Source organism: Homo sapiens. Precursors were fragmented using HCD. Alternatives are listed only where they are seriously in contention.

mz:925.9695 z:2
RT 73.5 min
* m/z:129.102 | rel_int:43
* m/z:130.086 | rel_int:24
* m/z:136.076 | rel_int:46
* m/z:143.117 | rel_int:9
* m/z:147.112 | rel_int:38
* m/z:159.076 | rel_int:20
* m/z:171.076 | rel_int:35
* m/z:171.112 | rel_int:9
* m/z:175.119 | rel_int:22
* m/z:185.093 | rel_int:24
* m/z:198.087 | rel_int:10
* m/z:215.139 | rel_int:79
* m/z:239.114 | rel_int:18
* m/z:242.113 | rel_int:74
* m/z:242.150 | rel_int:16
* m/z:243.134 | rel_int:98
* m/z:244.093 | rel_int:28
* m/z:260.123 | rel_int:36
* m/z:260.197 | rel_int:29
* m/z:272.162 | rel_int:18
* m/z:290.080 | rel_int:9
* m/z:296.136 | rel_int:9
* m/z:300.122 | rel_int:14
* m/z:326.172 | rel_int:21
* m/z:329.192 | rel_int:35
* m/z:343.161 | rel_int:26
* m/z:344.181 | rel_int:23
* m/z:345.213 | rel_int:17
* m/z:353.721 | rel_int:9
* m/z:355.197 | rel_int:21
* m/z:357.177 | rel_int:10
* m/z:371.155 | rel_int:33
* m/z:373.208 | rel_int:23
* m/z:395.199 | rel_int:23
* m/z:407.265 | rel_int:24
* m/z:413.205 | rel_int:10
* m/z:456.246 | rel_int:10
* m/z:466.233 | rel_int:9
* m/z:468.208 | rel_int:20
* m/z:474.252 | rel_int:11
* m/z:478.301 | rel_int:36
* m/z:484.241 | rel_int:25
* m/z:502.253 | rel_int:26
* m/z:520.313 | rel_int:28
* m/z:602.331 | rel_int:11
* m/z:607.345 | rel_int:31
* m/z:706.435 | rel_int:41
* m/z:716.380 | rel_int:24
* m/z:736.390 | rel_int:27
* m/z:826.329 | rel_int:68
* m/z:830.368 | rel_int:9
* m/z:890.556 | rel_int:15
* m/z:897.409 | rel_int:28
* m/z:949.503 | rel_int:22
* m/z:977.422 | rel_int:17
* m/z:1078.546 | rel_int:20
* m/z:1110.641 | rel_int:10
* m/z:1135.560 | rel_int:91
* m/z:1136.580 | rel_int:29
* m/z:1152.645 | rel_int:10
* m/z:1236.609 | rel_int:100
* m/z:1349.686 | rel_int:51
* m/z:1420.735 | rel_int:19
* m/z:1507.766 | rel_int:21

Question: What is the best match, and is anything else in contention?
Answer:
* LETSALTGENVEEAFLK (99%)

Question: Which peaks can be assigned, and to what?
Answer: 129.102 y1-H2O | 130.086 y1-NH3 | 147.112 y1 | 159.076 internal SA | 215.139 a2 | 242.113 internal TSA-H2O | 243.134 b2 | 244.093 internal EN | 260.123 internal TSA | 260.197 y2 | 272.162 internal SAL | 326.172 b3-H2O | 343.161 internal ENV | 344.181 b3 | 373.208 internal TSAL | 407.265 y3 | 413.205 b4-H2O | 474.252 a5 | 478.301 y4 | 484.241 b5-H2O | 502.253 b5 | 607.345 y5 | 716.380 b7 | 736.390 y6 | 949.503 y8 | 1078.546 y9 | 1135.560 y10 | 1236.609 y11 | 1349.686 y12 | 1420.735 y13 | 1507.766 y14

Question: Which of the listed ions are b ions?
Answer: b2, b3, b5 and b7.

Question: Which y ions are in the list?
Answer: y1, y2, y3, y4, y5, y6, y8, y9, y10, y11, y12, y13 and y14.

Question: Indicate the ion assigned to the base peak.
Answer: m/z 1236.609 corresponds to y11, i.e. the last 11 residues (TGENVEEAFLK), charge 1+.